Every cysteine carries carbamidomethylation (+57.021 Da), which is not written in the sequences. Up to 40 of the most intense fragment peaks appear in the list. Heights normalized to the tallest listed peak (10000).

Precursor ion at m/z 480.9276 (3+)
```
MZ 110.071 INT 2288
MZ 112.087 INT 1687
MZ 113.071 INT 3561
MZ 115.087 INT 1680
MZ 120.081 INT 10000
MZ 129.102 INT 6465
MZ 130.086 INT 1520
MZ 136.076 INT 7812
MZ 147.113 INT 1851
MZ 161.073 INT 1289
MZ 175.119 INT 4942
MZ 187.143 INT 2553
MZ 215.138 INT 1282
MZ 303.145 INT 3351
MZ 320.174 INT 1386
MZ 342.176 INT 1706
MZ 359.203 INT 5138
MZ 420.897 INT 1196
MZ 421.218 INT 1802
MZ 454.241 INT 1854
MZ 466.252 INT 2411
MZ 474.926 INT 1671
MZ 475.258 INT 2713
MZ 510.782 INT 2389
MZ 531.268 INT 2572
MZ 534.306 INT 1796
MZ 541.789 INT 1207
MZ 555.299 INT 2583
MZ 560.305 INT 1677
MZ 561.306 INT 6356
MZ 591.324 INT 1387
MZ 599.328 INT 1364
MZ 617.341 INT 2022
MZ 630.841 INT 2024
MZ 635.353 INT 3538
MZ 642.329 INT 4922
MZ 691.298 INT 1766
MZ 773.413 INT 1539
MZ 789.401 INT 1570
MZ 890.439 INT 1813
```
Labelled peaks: 112.087 (Imm-R-NH3), 120.081 (Imm-F), 136.076 (Imm-Y), 175.119 (y1), 187.143 (internal TI-CO), 215.138 (internal TI), 303.145 (b2-NH3), 320.174 (b2), 342.176 (y3-NH3), 359.203 (y3), 421.218 (b3), 454.241 (y8++), 474.926 (precursor-H2O+++), 475.258 (precursor-NH3+++), 510.782 (y9++), 534.306 (b4), 541.789 (b9++), 555.299 (y5-NH3), 561.306 (y10++), 617.341 (b5-H2O), 630.841 (y11-NH3++), 635.353 (b5), 642.329 (y6-NH3), 789.401 (y7-NH3), 890.439 (y8-NH3)
Proposed peptide: YRTITFSGRPSR
Estimated probability: 99%
Modifications: none; Chemical formula: C63H101N21O18; Calculated monoisotopic mass: 1439.7633 Da; Precursor mass error: -1.6 ppm; Cleavages seen: 6 of 11

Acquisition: Conditions of this sample: run type: standard. Peptide fragmentation: HCD. The sample consists of synthetic peptides.